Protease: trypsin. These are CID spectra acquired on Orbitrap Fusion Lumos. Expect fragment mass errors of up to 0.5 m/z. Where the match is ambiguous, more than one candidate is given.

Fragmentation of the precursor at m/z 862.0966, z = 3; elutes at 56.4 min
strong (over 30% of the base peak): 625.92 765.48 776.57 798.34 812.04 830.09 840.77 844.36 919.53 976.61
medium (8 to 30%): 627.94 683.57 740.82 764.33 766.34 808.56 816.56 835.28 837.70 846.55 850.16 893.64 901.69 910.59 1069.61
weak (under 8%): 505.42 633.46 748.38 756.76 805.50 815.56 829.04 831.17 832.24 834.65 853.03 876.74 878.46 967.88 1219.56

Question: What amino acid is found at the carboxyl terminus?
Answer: The residue is lysine (K).

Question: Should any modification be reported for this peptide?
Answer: Yes. The peptide carries the following: oxidation on M4, a TMT 6/10/11-plex tag on K13 and a TMT 6/10/11-plex tag on K18.

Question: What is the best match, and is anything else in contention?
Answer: LGEM[Oxidation]WNNTAADDK[TMT6plex]QPYEK[TMT6plex]
Certainty: secure
Lower-ranked matches: -

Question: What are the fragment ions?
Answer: y2 at 505.42; y6^2 at 625.92; b5 at 633.46; y7^2 at 683.57; y8^2 at 740.82; y4-NH3 at 748.38; y4 at 765.48; y4 M+1 at 766.34; y9^2 at 776.57; y16^3 at 805.50; y10^2 at 812.04; b7-NH3 at 844.36; b13^2 at 846.55; y5 at 893.64; b14-H2O^2 at 901.69; b14^2 or y12-H2O^2 at 910.59; y12^2 at 919.53; y13^2 at 976.61; y14^2 at 1069.61; b11 at 1219.56